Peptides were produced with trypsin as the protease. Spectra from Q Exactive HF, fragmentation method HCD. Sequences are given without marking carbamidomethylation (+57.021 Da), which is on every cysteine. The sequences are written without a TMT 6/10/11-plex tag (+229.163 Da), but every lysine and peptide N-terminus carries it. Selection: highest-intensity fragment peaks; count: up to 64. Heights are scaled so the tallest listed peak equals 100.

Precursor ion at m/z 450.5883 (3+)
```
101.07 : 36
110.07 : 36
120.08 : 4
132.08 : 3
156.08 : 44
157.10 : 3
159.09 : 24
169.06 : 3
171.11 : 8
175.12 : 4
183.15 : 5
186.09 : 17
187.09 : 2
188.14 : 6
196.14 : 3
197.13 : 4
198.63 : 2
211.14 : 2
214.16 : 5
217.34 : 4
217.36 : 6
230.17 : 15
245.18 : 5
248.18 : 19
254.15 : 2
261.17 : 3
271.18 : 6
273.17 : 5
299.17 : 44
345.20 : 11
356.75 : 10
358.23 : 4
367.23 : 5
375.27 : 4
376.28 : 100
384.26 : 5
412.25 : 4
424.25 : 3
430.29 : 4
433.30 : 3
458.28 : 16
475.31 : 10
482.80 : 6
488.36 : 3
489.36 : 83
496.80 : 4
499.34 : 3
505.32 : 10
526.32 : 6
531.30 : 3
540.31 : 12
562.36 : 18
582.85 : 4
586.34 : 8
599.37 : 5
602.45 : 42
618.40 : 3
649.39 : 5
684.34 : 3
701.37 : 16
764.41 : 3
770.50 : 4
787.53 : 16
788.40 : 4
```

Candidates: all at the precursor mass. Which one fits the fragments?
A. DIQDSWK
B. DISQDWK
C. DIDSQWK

Candidate A, DIQDSWK. Count of matched b and y ions: 9 for A, 5 for B and 5 for C.

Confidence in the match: 99%
Labelled peaks: [(376.28, "y1 +K"), (562.36, "y2 +W"), (649.39, "y3 +S"), (764.41, "y4 +D"), (345.20, "b1 +D"), (458.28, "b2 +I"), (586.34, "b3 +Q"), (701.37, "b4 +D"), (788.40, "b5 +S"), (273.17, "y2-NH3^2"), (684.34, "b4-NH3"), (430.29, "a2"), (101.07, "Q immonium"), (159.09, "W immonium"), (230.17, "cleaved tag")]